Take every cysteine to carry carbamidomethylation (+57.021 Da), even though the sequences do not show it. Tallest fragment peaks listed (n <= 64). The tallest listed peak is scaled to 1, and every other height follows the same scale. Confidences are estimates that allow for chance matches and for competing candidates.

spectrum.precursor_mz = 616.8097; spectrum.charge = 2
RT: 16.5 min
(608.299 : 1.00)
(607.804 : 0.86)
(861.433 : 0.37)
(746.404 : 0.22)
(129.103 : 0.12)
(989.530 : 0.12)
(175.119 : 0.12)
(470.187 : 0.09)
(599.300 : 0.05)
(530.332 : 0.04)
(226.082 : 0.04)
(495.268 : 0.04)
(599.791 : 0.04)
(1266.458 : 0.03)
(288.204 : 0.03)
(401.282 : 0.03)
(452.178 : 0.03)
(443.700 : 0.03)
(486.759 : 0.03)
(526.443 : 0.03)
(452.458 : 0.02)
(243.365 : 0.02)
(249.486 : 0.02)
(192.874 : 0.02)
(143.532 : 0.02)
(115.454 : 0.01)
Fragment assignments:
175.119 → y1
288.204 → y2
530.332 → y4
746.404 → y6
861.433 → y7
989.530 → y8
495.268 → y8 2+
486.759 → y8-NH3 2+
226.082 → b2-H2O
470.187 → b4-NH3
607.804 → precursor-H2O 2+
608.299 → precursor-NH3 2+
First choice: QDKDSEELLR (99%)
Mods: none; Precursor mass error: +0.3 ppm; Backbone bonds with an ion: 6 of 9; Protein: Storkhead-box protein 1 (STOX1, Q6ZVD7); Protein positions: 687-696; Order taken from the database: Q1-D2, S5-E6, E7-L8

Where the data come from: Sample organism: Homo sapiens. Digestion enzyme: trypsin. The fragmentation method was HCD.